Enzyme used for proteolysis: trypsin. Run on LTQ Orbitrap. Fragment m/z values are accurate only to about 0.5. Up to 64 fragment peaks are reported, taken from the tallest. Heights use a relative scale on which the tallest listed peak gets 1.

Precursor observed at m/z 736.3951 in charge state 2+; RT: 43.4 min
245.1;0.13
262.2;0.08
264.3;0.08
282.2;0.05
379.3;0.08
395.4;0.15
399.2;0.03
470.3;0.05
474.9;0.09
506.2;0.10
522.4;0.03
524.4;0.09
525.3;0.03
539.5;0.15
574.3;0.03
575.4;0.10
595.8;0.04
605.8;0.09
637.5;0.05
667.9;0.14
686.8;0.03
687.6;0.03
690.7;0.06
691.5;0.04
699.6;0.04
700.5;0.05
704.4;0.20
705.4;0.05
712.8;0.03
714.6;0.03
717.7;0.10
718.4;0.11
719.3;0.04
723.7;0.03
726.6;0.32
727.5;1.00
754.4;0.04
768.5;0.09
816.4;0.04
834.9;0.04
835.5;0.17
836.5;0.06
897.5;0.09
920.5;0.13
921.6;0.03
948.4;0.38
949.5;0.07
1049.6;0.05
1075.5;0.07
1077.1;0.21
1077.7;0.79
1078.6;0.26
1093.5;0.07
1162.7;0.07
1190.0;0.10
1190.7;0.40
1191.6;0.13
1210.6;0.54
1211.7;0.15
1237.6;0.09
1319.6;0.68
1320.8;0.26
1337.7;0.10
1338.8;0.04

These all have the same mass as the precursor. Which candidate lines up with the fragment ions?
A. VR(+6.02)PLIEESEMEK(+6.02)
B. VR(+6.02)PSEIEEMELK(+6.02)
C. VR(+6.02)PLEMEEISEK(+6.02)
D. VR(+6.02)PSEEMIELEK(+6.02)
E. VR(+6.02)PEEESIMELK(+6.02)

Best fit: D
Matched ions (b and y): 10 for A, 10 for B, 8 for C, 20 for D and 9 for E.

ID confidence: 0.99
Fragment ions: b2-NH3 245.1; b2 262.2; y2-H2O 264.3; y2 282.2; y3 395.4; b8++ 474.9; y4-H2O 506.2; y4 524.4; y4 iso1 525.3; b9++ 539.5; b5 575.4; y10++ 605.8; y5 637.5; y11++ 686.8; b6 704.4; b6 iso1 705.4; precursor-H2O++ 727.5; y6 768.5; b7 835.5; b7 iso1 836.5; y7 897.5; a8 920.5; b8 948.4; b8 iso1 949.5; a9 1049.6; b9 1077.7; b9 iso1 1078.6; a10 1162.7; b10 1190.7; b10 iso1 1191.6; y10 1210.6; y10 iso1 1211.7; b11 1319.6; b11 iso1 1320.8